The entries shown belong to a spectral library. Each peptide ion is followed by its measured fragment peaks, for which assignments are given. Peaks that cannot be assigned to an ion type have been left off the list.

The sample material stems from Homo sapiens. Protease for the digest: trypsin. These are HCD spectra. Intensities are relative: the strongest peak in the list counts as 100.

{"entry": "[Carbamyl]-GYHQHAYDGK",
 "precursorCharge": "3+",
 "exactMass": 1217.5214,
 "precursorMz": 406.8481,
 "ions": [[129.102, 42, "y1-H2O"], [130.086, 18, "y1-NH3"], [136.076, 100, "imm Y"], [147.113, 16, "y1"], [186.124, 16, "y2-H2O"], [204.134, 66, "y2"], [209.103, 7, "internal HA"], [266.125, 20, "internal HQ"], [301.130, 7, "internal YH"], [319.163, 22, "y3"], [325.128, 9, "b5-NH3²⁺"], [333.641, 19, "b5²⁺"], [401.157, 9, "b3"], [478.222, 14, "y8²⁺"], [482.225, 21, "y4"], [487.193, 9, "internal HAYD"], [529.217, 10, "b4"], [553.262, 21, "y5"], [666.274, 10, "b5"], [690.322, 9, "y6"]]}
P(correct): 0.99

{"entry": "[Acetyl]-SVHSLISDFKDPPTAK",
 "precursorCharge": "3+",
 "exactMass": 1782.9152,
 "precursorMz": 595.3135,
 "ions": [[110.071, 66, "imm H"], [120.081, 52, "imm F"], [129.102, 98, "y1-H2O"], [130.086, 25, "y1-NH3"], [147.112, 34, "y1"], [201.123, 27, "a2"], [218.149, 12, "y2"], [229.118, 10, "b2"], [366.177, 21, "b3"], [416.250, 12, "y4"], [435.196, 11, "b4-H2O"], [453.208, 32, "b4"], [513.302, 100, "y5"], [548.284, 18, "b5-H2O"], [566.294, 17, "b5"]]}
P(correct): 0.99

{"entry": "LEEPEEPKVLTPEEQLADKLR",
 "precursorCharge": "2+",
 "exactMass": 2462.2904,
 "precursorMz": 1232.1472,
 "ions": [[175.119, 22, "y1"], [215.140, 9, "a2"], [226.155, 55, "internal PK"], [227.102, 27, "internal EP"], [243.134, 32, "b2"], [259.093, 10, "internal EE"], [325.224, 11, "internal PKV"], [338.135, 15, "internal EEP-H2O"], [356.145, 77, "internal EEP"], [372.176, 21, "b3"], [416.297, 73, "y3"], [469.231, 10, "b4"], [485.189, 11, "internal EEPE"], [539.355, 24, "internal PKVLT"], [581.295, 15, "internal PEEPK"], [598.272, 14, "b5"], [680.364, 10, "internal PEEPKV"], [727.312, 24, "b6"], [843.504, 19, "y7"], [868.998, 42, "y15²⁺"], [933.528, 9, "y16²⁺"], [972.554, 10, "y8"], [1023.536, 13, "a9"], [1046.568, 48, "y18²⁺"], [1051.528, 20, "b9"], [1102.083, 14, "y19-H2O²⁺"], [1164.612, 15, "b10"], [1198.643, 100, "y10"], [1299.688, 55, "y11"], [1412.774, 84, "y12"], [1511.842, 36, "y13"], [1639.948, 11, "y14"], [1640.943, 12, "y14 13C"], [1736.992, 76, "y15"]]}
P(correct): 0.99